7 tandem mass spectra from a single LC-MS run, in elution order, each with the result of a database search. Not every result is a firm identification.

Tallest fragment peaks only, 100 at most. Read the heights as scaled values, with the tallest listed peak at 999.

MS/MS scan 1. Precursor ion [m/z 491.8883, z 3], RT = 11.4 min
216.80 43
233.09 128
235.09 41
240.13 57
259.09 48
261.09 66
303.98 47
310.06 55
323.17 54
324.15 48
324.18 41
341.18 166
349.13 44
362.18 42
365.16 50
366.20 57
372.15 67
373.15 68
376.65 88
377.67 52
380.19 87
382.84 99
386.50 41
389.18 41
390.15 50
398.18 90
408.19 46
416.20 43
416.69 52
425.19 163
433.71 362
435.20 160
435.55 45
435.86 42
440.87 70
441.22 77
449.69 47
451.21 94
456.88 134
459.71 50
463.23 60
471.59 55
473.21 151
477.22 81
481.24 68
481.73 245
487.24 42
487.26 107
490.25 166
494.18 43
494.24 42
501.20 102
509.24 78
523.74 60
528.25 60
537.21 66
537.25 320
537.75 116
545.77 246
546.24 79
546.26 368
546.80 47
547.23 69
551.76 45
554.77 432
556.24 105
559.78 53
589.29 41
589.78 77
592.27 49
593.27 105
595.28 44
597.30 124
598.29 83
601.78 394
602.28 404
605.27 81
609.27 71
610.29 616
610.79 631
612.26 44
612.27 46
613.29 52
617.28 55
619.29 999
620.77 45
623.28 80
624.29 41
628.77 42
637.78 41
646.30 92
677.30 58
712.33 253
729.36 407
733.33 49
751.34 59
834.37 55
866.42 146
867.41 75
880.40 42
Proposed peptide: MEELHNQEM(cam)QK
Estimated confidence: 35%
Other contenders: none in contention
Precursor neutral mass: 1472.643 Da
Fragment ions: y(3) (463.23), y(4) (592.27), y(6) (834.37), b(2) (261.09), b(6)++ (377.67), y(7)-H2O++ (477.22), a(2) (233.09)

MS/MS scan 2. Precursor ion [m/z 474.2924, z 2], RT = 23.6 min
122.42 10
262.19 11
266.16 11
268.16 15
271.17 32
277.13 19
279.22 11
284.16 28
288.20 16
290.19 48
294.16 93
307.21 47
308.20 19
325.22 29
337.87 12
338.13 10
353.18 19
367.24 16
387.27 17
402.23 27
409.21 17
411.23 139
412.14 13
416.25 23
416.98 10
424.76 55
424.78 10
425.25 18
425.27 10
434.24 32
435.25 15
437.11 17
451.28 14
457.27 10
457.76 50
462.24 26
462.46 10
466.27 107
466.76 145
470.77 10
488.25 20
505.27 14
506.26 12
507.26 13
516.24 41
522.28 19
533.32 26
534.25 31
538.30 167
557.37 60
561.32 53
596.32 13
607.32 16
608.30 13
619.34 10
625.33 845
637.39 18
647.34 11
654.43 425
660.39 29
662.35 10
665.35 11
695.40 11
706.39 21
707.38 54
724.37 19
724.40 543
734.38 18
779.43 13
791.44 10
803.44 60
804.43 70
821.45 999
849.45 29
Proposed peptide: VH(cam)PAVVIR
Estimated confidence: 50%
Other contenders: none in contention
Precursor neutral mass: 946.570 Da
Fragment ions: y(2) (288.20), y(3) (387.27), y(5) (557.37), y(6) (654.43), y(7)++ (424.76), b(2) (294.16), b(4) (462.24), b(5) (561.32), b(6) (660.39), y(2)-NH3 (271.17), y(7)-NH3++ (416.25), a(5) (533.32)

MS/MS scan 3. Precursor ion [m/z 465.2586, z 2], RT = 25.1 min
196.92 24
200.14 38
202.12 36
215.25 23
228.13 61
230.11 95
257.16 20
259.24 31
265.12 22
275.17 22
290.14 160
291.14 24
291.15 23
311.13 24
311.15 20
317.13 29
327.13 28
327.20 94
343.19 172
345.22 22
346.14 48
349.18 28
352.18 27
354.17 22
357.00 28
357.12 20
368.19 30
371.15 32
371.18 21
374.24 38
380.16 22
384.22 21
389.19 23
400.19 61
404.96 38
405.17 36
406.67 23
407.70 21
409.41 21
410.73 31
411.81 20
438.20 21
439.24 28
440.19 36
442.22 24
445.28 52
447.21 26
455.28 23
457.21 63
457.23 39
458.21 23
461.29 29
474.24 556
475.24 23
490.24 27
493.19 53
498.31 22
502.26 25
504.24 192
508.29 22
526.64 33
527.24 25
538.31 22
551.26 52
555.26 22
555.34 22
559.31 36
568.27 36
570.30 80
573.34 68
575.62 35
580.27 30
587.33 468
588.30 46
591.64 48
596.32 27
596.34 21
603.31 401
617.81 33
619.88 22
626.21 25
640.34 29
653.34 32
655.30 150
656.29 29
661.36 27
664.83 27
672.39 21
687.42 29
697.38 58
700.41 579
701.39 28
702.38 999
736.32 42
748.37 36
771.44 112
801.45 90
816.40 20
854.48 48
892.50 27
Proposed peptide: (cam)-AVVVVDDR
Estimated confidence: 80%
Other contenders: none in contention
Precursor neutral mass: 928.503 Da
Fragment ions: y(2) (290.14), y(3) (405.17), y(4) (504.24), y(5) (603.31), y(6) (702.38), y(7) (801.45), b(2) (228.13), b(3) (327.20), a(2) (200.14)

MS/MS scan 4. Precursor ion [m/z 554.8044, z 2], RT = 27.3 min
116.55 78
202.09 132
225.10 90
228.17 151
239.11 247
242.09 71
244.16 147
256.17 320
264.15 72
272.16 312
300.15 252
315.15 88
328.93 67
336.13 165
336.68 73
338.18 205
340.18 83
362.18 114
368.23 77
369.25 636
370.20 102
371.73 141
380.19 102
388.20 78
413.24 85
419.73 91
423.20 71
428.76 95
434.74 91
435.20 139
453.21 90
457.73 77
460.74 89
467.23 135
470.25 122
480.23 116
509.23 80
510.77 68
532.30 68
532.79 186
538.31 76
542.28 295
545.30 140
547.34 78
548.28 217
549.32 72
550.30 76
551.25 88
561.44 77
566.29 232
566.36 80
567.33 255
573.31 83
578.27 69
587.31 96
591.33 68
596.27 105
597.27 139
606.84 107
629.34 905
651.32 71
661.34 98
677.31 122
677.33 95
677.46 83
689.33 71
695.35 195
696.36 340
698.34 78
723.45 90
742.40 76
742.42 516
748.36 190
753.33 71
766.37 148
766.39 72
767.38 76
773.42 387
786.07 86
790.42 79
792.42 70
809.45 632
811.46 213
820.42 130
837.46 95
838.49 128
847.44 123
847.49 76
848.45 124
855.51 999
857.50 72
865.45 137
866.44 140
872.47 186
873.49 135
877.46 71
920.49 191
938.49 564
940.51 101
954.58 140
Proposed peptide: (cam)-LEIEHSVPK
Estimated confidence: 80%
Other contenders: none in contention
Precursor neutral mass: 1107.594 Da
Fragment ions: y(2) (244.16), y(5) (567.33), y(6) (696.36), y(7) (809.45), y(8) (938.49), b(2) (300.15), b(3) (413.24), b(4) (542.28), b(5)++ (340.18), b(6) (766.37), b(7) (865.45), y(5)-H2O (549.32), y(5)-NH3 (550.30), y(7)-NH3 (792.42), y(8)-H2O (920.49), y(8)-H2O++ (460.74), b(5)-H2O (661.34), b(6)-H2O (748.36), b(7)-H2O (847.44), a(2) (272.16), int IEH-H2O (362.18), int IEH (380.19), int EHSV (453.21), int EIEH (509.23), b(7) isotope (866.44)

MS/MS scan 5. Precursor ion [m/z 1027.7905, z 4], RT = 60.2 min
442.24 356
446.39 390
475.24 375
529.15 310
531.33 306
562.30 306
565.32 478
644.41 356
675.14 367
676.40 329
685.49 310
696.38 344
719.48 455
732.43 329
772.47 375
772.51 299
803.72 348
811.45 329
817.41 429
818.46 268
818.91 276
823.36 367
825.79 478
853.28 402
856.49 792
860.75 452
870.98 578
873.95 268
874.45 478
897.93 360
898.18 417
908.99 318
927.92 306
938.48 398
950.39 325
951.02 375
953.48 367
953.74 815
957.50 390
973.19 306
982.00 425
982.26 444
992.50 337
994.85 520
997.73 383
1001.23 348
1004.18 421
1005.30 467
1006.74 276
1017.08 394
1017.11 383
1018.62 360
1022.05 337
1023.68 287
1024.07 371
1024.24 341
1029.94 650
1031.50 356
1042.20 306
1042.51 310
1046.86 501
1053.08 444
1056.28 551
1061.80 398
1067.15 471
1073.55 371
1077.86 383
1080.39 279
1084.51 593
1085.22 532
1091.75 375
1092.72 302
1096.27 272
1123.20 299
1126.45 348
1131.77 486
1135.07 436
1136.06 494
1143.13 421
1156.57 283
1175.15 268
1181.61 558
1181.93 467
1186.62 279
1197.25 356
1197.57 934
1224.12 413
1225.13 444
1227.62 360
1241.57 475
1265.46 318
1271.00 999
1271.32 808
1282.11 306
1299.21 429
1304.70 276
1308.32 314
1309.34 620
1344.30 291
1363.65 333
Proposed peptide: unidentified
Precursor neutral mass: 4107.133 Da

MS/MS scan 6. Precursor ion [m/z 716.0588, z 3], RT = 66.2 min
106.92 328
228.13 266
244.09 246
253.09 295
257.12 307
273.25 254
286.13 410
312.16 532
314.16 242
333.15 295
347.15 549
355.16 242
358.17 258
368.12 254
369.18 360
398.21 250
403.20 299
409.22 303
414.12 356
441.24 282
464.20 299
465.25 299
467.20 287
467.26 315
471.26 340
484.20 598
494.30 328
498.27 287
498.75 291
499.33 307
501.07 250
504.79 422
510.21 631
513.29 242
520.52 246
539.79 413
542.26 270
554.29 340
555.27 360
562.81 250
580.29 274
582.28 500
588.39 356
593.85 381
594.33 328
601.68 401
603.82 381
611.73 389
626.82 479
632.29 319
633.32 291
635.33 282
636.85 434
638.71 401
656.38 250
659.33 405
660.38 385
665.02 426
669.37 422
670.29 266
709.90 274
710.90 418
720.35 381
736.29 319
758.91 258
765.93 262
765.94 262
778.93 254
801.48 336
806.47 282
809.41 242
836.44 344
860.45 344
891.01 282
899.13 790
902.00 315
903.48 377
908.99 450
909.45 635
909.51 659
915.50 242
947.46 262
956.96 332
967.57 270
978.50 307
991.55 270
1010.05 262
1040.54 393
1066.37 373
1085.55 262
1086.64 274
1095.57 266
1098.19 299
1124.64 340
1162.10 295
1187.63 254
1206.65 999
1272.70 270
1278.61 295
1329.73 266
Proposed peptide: ESIGNVQVLLEYH(cam)IAYLK
Estimated confidence: 35%
Other contenders: none in contention
Precursor neutral mass: 2145.155 Da
Fragment ions: y(4) (494.30), y(6) (801.48), y(9) (1206.65), y(9)++ (603.82), y(10)++ (660.38), y(11)++ (709.90), y(15)++ (908.99), b(3)-H2O (312.16), b(4)-H2O (369.18), b(5)-NH3 (484.20), b(6)-H2O (582.28), b(8)-H2O (809.41)

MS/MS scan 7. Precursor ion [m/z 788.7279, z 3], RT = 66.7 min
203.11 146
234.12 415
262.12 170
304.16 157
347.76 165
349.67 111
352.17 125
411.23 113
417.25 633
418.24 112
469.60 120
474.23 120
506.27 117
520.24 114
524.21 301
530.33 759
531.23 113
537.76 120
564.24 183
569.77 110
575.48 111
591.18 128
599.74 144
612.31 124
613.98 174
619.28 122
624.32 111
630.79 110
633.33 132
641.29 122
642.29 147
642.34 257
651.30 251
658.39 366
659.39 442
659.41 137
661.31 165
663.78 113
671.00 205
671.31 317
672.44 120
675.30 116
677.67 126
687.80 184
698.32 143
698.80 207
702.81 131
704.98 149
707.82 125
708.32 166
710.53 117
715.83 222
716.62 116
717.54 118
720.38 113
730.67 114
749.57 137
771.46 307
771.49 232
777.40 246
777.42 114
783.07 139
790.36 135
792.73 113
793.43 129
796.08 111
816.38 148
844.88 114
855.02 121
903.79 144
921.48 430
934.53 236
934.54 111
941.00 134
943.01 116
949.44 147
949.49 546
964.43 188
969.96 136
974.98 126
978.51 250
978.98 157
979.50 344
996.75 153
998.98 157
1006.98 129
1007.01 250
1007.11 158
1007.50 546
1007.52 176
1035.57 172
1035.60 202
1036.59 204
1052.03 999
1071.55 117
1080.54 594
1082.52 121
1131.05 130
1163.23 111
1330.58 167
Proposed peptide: GFFDPNTH(cam)ENLTYLQLLER
Estimated confidence: 45%
Other contenders: (cam)-GFFDPNTHENLTYLQLLER 20%; GFFDPNTHE(cam)NLTYLQLLER 5%
Precursor neutral mass: 2363.162 Da
Fragment ions, assuming the first: y(2) (304.16), y(3) (417.25), y(4) (530.33), y(5) (658.39), y(6) (771.49), y(7) (934.53), y(8) (1035.57), y(12)++ (793.43), y(15)++ (949.49), y(16)++ (1007.01), y(17)++ (1080.54), b(3) (352.17), b(5) (564.24), b(12)++ (715.83), y(17)-H2O++ (1071.55), b(10)-H2O++ (599.74), b(14)-H2O++ (844.88)

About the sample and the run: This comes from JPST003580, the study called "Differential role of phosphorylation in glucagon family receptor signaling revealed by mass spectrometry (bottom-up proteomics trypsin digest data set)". This sample is of Homo sapiens origin. FreeStyle 293-F lysates; anti-FLAG (or streptavidin) enrichment on AssayMap Bravo; reduction, alkylation, trypsin/Lys-C digest; nanoElute C18 80 min gradient on timsTOF Pro, DDA-PASEF and DIA-PASEF; Mascot search and Skyline quantification. Conditions of this sample: strain: FreeStyle 293-F; material: cells; treatment: biotinylated GCGR agonist; dose: 1 µM; time: 10 min. The protease here was trypsin.